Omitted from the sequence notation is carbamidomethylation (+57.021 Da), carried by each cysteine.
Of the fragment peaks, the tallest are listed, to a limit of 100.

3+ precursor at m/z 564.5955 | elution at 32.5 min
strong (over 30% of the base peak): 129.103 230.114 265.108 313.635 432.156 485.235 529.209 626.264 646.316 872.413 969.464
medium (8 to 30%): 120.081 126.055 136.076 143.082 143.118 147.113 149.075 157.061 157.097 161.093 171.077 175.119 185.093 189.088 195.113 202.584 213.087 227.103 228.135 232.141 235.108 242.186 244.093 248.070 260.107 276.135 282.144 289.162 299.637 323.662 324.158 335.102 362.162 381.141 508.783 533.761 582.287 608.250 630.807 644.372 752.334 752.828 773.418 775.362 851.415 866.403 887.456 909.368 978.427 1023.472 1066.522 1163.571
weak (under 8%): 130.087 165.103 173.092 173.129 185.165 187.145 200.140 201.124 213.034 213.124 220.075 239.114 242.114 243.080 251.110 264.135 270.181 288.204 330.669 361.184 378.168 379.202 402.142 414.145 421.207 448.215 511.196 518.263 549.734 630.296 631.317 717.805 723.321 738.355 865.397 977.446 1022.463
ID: SCSPPPPPPEPTSEGR, 99%
Modifications: only the fixed ones
Theoretical neutral mass: 1690.7621 Da
Bonds covered: 13 of 15
Protein: Breast carcinoma-amplified sequence 1 homolog (Bcas1, Q80YN3)
Protein positions: 388-403
Order taken from the database: S1-C2, P11-T12
Peak identities: internal SP-CO 157.097; internal TS-CO 161.093; internal TS-H2O 171.077; y1 175.119; internal SP 185.093; internal TS 189.088; internal PP 195.113; a2 220.075; internal PE 227.103; y2 232.141; b2 248.070; internal SPP-H2O 264.135; internal SPP 282.144; y6^2 323.662; internal PPE 324.158; b3 335.102; y3 361.184; b4-H2O 414.145; internal PPPE 421.207; b4 432.156; y4 448.215; y9^2 485.235; b5-H2O 511.196; internal PPPPE 518.263; b5 529.209; y10^2 533.761; y11^2 582.287; b6-H2O 608.250; b6 626.264; y6 646.316; b7 723.321; y7 775.362; y8 872.413; y9 969.464; y10 1066.522; y11 1163.571

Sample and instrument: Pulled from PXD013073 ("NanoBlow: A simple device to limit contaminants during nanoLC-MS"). The sample material stems from Mus musculus. The study tests a simple gas-curtain device (NanoBlow) that keeps contaminant ions out of the mass spectrometer inlet during nanoLC-MS. A mouse brain tryptic digest was injected repeatedly at two peptide loads to follow contaminant build-up and peptide identifications over many injections. The sample: material: brain tryptic digest; dose: 100 ng peptide injected. The protease here was trypsin. Which instrument and fragmentation? Q Exactive and HCD.